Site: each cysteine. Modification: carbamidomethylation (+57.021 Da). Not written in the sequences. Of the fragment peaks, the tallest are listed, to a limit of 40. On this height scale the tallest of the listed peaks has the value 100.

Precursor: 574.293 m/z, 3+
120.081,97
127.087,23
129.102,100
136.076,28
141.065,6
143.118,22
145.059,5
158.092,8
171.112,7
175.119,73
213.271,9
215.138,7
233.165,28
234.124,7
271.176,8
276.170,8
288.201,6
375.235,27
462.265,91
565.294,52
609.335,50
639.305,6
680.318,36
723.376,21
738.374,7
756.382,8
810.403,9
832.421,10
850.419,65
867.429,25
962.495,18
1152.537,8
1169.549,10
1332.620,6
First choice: LFKYGSGTGSNFSSLR
Confidence: secure, 99%
Close rivals: none
Elemental formula: C77H117N21O24 | Calculated mass: 1719.8580 Da | Intensity explained: 57% | Bond coverage: 10 of 15 | Order not fixed by the main ion series: L1-K3, S6-T8, N11-F12
Assignments: 120.08: imm F, 462.27: y4, 175.12: y1, 609.34: b5, 136.08: imm Y, 233.17: a2, 375.24: y3, 867.43: y8, 723.38: y6, 1169.55: y12, 810.40: y7, 276.17: internal FK, 1152.54: y12-NH3, 158.09: y1-NH3, 271.18: y2-NH3, 288.20: y2, 1332.62: y13, 145.06: internal GS

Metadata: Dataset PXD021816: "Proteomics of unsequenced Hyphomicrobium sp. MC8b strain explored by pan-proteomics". Organism: Hyphomicrobium sp. MC8b. The proteins had been digested by trypsin. Instrument: Q Exactive HF.